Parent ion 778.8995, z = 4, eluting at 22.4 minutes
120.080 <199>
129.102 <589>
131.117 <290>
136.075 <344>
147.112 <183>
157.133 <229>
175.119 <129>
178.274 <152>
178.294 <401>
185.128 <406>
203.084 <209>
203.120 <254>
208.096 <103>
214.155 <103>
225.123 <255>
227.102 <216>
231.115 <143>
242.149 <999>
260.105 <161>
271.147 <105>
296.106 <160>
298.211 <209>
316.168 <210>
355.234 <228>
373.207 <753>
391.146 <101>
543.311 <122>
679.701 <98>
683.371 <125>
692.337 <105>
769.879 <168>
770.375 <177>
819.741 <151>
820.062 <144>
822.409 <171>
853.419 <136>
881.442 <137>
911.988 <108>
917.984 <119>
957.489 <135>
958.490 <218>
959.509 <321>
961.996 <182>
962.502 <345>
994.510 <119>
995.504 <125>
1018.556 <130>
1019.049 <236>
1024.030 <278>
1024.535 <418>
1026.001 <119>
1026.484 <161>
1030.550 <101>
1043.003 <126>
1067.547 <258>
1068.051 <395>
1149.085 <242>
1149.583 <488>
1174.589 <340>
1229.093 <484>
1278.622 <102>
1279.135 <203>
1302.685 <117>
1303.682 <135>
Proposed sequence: IQLAMVC[Carbamidomethyl]YSPDFEKKKPEYLEGLPEK (99%)
Modified residues: carbamidomethylation on C7 | Backbone bonds with an ion: 13 of 25 | Protein: Glutathione S-transferase Mu 2 (Gstm2, P15626) | Position in protein: 109-134
Explained peaks:
242.149 → b(2)
373.207 → y(3)
129.102 → y(1)-H2O
1149.583 → y(19)++ M+1
1229.093 → y(20)++
1024.535 → y(17)++ M+1
1068.051 → y(18)++ M+1
136.075 → imm. Y
1174.589 → y(10)
1024.030 → y(17)++
1067.547 → y(18)++
225.123 → b(2)-NH3
1149.085 → y(19)++
355.234 → b(3)
316.168 → internal-LAM
1279.135 → y(21)++ M+1
120.080 → imm. F
147.112 → y(1)
819.741 → y(20)+++
1303.682 → y(11) M+1
543.311 → y(5)
917.984 → y(15)++
1302.685 → y(11)
214.155 → a(2)
1278.622 → y(21)++
391.146 → internal-MVC[Carbamidomethyl]

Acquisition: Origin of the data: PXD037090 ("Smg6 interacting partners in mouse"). The sample derives from Mus musculus. Recorded for this sample: material: chromatoid body from testis; genotype: Smg6 germ-cell conditional knockout (Ngn3-Cre); extract: DDX4 immunoprecipitation (chromatoid body isolation). enzyme=trypsin. Acquisition: HCD on LTQ Orbitrap Elite.